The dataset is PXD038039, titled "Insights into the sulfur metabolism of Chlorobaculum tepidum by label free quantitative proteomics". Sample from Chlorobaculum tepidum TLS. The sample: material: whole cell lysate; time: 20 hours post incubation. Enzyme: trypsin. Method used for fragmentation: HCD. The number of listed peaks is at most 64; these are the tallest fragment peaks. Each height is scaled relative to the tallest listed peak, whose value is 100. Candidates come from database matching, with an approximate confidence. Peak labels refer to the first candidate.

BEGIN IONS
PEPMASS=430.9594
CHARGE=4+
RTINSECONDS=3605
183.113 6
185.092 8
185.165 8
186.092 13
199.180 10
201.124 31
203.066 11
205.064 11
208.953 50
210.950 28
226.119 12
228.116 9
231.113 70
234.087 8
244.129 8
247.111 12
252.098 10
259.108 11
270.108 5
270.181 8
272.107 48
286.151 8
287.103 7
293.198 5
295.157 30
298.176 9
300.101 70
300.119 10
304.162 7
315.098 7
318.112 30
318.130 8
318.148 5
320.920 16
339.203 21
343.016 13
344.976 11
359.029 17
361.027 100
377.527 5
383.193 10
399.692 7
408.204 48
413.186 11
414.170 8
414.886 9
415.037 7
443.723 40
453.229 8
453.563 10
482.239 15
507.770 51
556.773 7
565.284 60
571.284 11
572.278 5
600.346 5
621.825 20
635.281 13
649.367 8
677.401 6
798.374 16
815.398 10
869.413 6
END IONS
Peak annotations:
304.16  y2+
295.16  y4++
815.40  y6+
408.20  y6++
443.72  y7++
507.77  y8++
565.28  y9++
621.83  y10++
414.89  y10+++
453.23  y11+++
482.24  y12+++
286.15  y2-H2O+
572.28  y4-NH3+
798.37  y6-NH3+
399.69  y6-NH3++
869.41  y7-NH3+
556.77  y9-NH3++
259.11  b2-H2O+
453.56  y11+++ isotope
Sequence: EFSDIDKAPEERER
Confidence in the match: high, 99%
Monoisotopic mass: 1719.8064 Da | Error: +1.2 ppm | Share of listed intensity explained: 32% | Taxon: Chlorobaculum tepidum | Observed mass: 1719.808 Da | Residues the ladder does not order: E1-F2, P9-E10, E11-R12, E13-R14